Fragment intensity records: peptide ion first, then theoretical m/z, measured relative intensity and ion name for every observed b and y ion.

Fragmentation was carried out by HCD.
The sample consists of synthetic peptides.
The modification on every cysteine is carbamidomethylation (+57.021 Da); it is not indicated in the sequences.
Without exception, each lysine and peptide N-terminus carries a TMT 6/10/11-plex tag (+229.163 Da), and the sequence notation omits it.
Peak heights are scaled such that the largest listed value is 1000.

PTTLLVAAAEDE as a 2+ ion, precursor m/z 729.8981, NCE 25
148.060;163 y1+,263.087;605 y2+,392.130;256 y3+,463.167;256 y4+,534.204;163 y5+,605.241;256 y6+,
642.402;209 b4+,704.310;47 y7+,755.486;535 b5+,854.555;1000 b6+,925.592;768 b7+,996.629;675 b8+,
1067.666;396 b9+,1196.709;186 b10+

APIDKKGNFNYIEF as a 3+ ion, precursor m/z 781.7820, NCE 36
166.086;300 y1+,295.129;67 y2+,301.207;1000 b1+,398.260;33 b2+,492.318;67 b5++,511.344;67 b3+,
626.371;700 b4+,670.947;67 b6++,756.479;100 b8++,830.013;67 b9++,859.488;200 y10++,887.035;567 b10++,
968.567;333 b11++,1022.069;167 y13++,1025.109;67 b12++,1089.630;67 b13++

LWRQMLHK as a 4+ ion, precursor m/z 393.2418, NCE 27
257.171;390 y2++,313.713;30 y3++,343.221;60 b3++,376.276;960 y1+,379.233;30 y4++,398.897;200 b7+++,
407.250;290 b4++,409.904;20 y7+++,443.263;20 y5++,472.771;510 b5++,513.335;270 y2+,529.313;1000 b6++,
597.842;20 b7++,614.353;20 y7++,626.419;20 y3+,944.534;10 b5+